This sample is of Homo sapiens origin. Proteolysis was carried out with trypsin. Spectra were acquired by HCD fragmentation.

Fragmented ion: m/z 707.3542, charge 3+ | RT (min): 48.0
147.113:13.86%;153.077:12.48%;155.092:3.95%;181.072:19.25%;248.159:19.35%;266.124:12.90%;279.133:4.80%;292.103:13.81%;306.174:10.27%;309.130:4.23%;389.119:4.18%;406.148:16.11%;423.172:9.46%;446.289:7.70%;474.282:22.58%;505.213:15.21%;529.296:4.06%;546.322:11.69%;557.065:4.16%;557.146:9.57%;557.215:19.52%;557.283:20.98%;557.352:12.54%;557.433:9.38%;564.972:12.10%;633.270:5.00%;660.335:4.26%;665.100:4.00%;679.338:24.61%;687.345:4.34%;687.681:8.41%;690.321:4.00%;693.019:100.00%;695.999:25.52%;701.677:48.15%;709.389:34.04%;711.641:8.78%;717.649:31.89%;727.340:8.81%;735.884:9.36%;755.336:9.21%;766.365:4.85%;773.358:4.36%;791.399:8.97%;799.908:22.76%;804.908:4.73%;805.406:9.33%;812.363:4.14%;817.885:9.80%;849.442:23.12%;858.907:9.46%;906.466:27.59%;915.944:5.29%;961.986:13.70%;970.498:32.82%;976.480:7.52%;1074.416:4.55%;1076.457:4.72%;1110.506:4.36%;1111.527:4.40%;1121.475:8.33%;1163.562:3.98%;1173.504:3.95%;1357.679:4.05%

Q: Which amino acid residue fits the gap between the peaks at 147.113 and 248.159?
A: The step is 101.046; threonine (T) has residue mass 101.048 and matches it.

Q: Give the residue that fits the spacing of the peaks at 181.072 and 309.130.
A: They sit 128.058 apart, and that matches glutamine (Q) (residue mass 128.059).

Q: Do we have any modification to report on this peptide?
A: Yes: carbamylation on the N-terminus.

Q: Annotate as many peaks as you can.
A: y1 147.113 | y2 248.159 | y5 546.322 | y12 1357.679 | y12^2+ 679.338 | y13^2+ 735.884 | y14^2+ 799.908 | y15^2+ 849.442 | y16^2+ 906.466 | y17^2+ 970.498 | b1 181.072 | b2 309.130 | b3 423.172 | y5-NH3 529.296 | y7-NH3 773.358 | y14-NH3^2+ 791.399 | y17-NH3^2+ 961.986 | b2-NH3 292.103 | b3-NH3 406.148 | b4-NH3 505.213 | b5-NH3 633.270 | a1 153.077 | prec-NH3^3+ 701.677

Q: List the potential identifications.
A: (carb)-HQNVQLPREGQEDQGLTK (0.99)

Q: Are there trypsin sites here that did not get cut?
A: 1 (after R8).

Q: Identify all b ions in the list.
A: b1, b2 and b3.